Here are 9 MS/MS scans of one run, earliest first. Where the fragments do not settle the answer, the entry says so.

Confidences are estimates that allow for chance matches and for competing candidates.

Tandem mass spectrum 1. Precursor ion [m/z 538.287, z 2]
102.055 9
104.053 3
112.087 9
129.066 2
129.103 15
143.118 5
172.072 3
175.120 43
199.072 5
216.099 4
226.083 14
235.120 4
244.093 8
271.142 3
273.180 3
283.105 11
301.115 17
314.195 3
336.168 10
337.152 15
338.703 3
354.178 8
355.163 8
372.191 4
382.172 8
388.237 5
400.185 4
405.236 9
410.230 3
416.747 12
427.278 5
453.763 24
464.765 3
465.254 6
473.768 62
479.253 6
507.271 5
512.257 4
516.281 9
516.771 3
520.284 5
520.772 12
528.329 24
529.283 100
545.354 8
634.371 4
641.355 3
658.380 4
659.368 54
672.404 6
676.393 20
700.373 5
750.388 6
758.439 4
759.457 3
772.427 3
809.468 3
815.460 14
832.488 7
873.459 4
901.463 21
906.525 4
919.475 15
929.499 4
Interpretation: ENGVMTLRR, probability 85%
Modified residues: none
Chemical formula: C43H78N16O14S
Calculated mass: 1074.5604 Da
Explained intensity: 71%
Cleavages seen: 6 of 8
Order not fixed by the main ion series: T6-R8
What each peak is:
102.055 9 a1
104.053 3 imm(M)
112.087 9 imm(R-NH3)
129.066 2 n/a
129.103 15 n/a
143.118 5 n/a
172.072 3 int(NG)
175.120 43 y1
199.072 5 n/a
216.099 4 a2
226.083 14 b2-H2O
235.120 4 n/a
244.093 8 b2
271.142 3 int(NGV)
273.180 3 y4^2+
283.105 11 b3-H2O
301.115 17 b3
314.195 3 y2-NH3
336.168 10 n/a
337.152 15 n/a
338.703 3 y5^2+
354.178 8 n/a
355.163 8 n/a
372.191 4 a4
382.172 8 b4-H2O
388.237 5 y6^2+
400.185 4 b4
405.236 9 n/a
410.230 3 n/a
416.747 12 y7^2+
427.278 5 y3-NH3
453.763 24 n/a
464.765 3 y8-H2O^2+
465.254 6 y8-NH3^2+
473.768 62 y8^2+
479.253 6 n/a
507.271 5 n/a
512.257 4 n/a
516.281 9 n/a
516.771 3 n/a
520.284 5 n/a
520.772 12 n/a
528.329 24 y4-NH3
529.283 100 precursor-H2O^2+
545.354 8 y4
634.371 4 n/a
641.355 3 n/a
658.380 4 y5-H2O
659.368 54 y5-NH3
672.404 6 n/a
676.393 20 y5
700.373 5 n/a
750.388 6 n/a
758.439 4 y6-NH3
759.457 3 n/a
772.427 3 n/a
809.468 3 n/a
815.460 14 y7-NH3
832.488 7 y7
873.459 4 a8
901.463 21 b8
906.525 4 n/a
919.475 15 n/a
929.499 4 y8-NH3

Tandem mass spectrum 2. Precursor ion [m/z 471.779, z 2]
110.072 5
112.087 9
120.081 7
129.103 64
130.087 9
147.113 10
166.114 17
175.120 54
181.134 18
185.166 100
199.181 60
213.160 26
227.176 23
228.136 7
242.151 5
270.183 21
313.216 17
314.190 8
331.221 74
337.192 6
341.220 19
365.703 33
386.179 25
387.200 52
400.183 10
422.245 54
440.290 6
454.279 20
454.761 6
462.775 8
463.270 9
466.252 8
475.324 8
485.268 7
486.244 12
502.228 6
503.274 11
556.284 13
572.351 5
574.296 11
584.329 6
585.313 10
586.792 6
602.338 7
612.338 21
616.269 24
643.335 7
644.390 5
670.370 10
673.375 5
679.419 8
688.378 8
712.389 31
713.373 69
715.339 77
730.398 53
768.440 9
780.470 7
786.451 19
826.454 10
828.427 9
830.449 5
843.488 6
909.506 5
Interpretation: unknown

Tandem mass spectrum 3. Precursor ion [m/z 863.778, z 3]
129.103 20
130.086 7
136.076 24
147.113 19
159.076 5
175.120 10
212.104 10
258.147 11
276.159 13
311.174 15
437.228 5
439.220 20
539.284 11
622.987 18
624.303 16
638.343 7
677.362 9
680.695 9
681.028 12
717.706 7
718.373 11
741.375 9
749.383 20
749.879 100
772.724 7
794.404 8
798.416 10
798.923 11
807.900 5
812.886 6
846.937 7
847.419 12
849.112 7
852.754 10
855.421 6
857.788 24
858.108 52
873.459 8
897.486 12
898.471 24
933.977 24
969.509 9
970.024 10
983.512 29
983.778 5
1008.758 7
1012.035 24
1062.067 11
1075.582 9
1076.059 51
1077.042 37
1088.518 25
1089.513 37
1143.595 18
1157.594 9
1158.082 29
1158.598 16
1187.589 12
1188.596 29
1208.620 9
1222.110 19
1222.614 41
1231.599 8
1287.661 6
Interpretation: unassigned

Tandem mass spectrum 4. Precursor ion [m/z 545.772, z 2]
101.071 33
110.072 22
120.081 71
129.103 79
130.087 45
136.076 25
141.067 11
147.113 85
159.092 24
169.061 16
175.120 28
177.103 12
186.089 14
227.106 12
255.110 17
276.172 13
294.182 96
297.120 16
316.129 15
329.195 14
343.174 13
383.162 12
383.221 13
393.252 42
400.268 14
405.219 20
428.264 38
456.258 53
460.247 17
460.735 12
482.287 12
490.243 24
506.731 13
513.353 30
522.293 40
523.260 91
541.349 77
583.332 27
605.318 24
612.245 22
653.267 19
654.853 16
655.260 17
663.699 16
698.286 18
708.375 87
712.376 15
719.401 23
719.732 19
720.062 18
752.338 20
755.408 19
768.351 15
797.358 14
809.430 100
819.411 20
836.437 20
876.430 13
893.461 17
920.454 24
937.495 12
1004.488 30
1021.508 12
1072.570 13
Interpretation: GFMDALPPSR, probability 35%
What each peak is:
101.071 33 n/a
110.072 22 n/a
120.081 71 imm(F)
129.103 79 n/a
130.087 45 n/a
136.076 25 n/a
141.067 11 n/a
147.113 85 n/a
159.092 24 n/a
169.061 16 n/a
175.120 28 y1
177.103 12 a2
186.089 14 n/a
227.106 12 n/a
255.110 17 n/a
276.172 13 y5-H2O^2+
294.182 96 n/a
297.120 16 n/a
316.129 15 n/a
329.195 14 n/a
343.174 13 n/a
383.162 12 n/a
383.221 13 n/a
393.252 42 n/a
400.268 14 n/a
405.219 20 n/a
428.264 38 n/a
456.258 53 y4
460.247 17 n/a
460.735 12 n/a
482.287 12 n/a
490.243 24 n/a
506.731 13 n/a
513.353 30 n/a
522.293 40 n/a
523.260 91 n/a
541.349 77 n/a
583.332 27 n/a
605.318 24 n/a
612.245 22 n/a
653.267 19 n/a
654.853 16 n/a
655.260 17 n/a
663.699 16 n/a
698.286 18 n/a
708.375 87 n/a
712.376 15 n/a
719.401 23 n/a
719.732 19 n/a
720.062 18 n/a
752.338 20 n/a
755.408 19 y7
768.351 15 n/a
797.358 14 n/a
809.430 100 n/a
819.411 20 n/a
836.437 20 n/a
876.430 13 n/a
893.461 17 n/a
920.454 24 n/a
937.495 12 n/a
1004.488 30 n/a
1021.508 12 n/a
1072.570 13 n/a
Likely also present: TRAVIITDSDHVILSAVQPETVAHR (5+), giving b3 329.195, b4 428.264, b5 541.349, y5 583.332, y6 712.376, y7 809.430, b10 1072.570

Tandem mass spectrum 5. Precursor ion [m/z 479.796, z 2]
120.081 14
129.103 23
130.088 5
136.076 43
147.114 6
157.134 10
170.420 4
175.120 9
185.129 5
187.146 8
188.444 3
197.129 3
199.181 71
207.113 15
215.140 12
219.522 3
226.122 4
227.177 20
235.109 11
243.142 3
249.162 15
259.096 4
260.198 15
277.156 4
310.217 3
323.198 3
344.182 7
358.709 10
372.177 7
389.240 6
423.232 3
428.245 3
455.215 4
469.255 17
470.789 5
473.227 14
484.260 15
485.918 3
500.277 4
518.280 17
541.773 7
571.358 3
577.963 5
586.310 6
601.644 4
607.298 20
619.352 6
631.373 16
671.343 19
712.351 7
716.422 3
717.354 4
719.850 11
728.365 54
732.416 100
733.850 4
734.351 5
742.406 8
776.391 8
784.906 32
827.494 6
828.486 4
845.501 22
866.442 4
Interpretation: LLTLEELK, probability 99%
Modified residues: none
Chemical formula: C44H79N9O14
Calculated mass: 957.5746 Da
Explained intensity: 44%
Cleavages seen: 7 of 7
Order not fixed by the main ion series: none
What each peak is:
120.081 14 n/a
129.103 23 y1-H2O
130.088 5 y1-NH3
136.076 43 n/a
147.114 6 y1
157.134 10 n/a
170.420 4 n/a
175.120 9 n/a
185.129 5 n/a
187.146 8 n/a
188.444 3 n/a
197.129 3 n/a
199.181 71 a2
207.113 15 n/a
215.140 12 n/a
219.522 3 n/a
226.122 4 n/a
227.177 20 b2
235.109 11 n/a
243.142 3 n/a
249.162 15 n/a
259.096 4 n/a
260.198 15 y2
277.156 4 n/a
310.217 3 b3-H2O
323.198 3 n/a
344.182 7 int(TLE)
358.709 10 n/a
372.177 7 int(LEE)
389.240 6 y3
423.232 3 n/a
428.245 3 n/a
455.215 4 n/a
469.255 17 n/a
470.789 5 precursor-H2O^2+
473.227 14 int(TLEE)
484.260 15 n/a
485.918 3 n/a
500.277 4 y4-H2O
518.280 17 y4
541.773 7 n/a
571.358 3 n/a
577.963 5 n/a
586.310 6 n/a
601.644 4 n/a
607.298 20 n/a
619.352 6 n/a
631.373 16 y5
671.343 19 n/a
712.351 7 n/a
716.422 3 n/a
717.354 4 n/a
719.850 11 n/a
728.365 54 n/a
732.416 100 y6
733.850 4 n/a
734.351 5 n/a
742.406 8 n/a
776.391 8 n/a
784.906 32 n/a
827.494 6 y7-H2O
828.486 4 y7-NH3
845.501 22 y7
866.442 4 n/a

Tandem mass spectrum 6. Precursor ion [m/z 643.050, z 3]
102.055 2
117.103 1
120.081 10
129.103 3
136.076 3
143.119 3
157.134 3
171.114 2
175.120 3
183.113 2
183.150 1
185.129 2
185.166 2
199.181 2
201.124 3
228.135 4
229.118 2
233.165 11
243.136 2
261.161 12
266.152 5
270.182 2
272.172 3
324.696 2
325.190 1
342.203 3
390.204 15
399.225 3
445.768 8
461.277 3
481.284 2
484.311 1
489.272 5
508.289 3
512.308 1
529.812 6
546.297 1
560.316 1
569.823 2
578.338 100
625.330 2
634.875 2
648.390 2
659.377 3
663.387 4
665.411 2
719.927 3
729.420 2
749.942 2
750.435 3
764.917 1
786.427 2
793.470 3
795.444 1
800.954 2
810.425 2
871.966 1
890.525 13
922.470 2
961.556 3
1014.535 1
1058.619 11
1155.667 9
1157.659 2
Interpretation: unidentified

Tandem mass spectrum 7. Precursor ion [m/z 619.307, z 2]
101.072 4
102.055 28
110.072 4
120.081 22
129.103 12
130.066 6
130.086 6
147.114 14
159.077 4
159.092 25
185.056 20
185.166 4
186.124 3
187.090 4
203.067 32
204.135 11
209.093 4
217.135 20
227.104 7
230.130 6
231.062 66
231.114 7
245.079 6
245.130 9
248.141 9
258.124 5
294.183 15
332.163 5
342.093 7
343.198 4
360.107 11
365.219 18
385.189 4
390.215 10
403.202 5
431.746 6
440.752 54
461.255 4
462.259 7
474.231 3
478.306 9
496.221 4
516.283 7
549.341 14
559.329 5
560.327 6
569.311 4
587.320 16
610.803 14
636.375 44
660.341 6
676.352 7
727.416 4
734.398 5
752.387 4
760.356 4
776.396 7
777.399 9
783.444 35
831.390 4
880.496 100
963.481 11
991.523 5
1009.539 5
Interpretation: none found
Some peaks fit a peptide that may have been co-isolated: DDEPFSALAFK (2+), giving y1 147.114, b2 231.062, y2 294.183, b3 360.107, y3 365.219, y4 478.306, y5 549.341, y6 636.375, y7 783.444, y8 880.496, y9 1009.539

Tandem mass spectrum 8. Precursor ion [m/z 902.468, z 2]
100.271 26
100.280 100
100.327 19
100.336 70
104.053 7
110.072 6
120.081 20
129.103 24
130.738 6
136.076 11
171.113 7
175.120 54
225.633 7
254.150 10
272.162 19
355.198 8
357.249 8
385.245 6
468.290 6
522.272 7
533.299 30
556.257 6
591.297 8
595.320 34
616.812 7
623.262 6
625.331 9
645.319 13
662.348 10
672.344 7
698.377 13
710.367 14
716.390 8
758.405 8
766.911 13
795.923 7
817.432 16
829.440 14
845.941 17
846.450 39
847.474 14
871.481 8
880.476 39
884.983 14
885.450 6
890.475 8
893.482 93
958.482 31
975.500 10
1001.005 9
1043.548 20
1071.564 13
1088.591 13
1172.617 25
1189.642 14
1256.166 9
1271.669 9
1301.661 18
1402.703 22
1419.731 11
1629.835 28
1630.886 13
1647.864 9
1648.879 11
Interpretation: unidentified

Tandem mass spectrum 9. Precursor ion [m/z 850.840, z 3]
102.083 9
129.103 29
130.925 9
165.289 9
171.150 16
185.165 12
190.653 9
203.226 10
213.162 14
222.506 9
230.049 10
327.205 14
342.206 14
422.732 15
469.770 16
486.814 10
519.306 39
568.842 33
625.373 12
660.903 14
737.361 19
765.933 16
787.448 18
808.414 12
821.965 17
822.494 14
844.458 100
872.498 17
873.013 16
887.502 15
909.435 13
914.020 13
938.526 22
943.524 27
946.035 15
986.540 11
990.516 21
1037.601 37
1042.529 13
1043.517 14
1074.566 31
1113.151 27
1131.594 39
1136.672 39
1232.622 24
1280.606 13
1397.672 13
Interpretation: not identified

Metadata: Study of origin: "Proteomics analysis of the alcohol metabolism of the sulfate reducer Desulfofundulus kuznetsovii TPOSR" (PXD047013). Taxonomy: Desulfofundulus sp. TPOSR. Conditions of this sample: strain: TPOSR (DSM 110707); genome: GCF_011393055.1; material: cells; treatment: lactate (20 mM) as electron donor; time: mid-exponential phase. Protease for the digest: trypsin. Mass spectrometer: Orbitrap Exploris 480. Fragmentation method: HCD.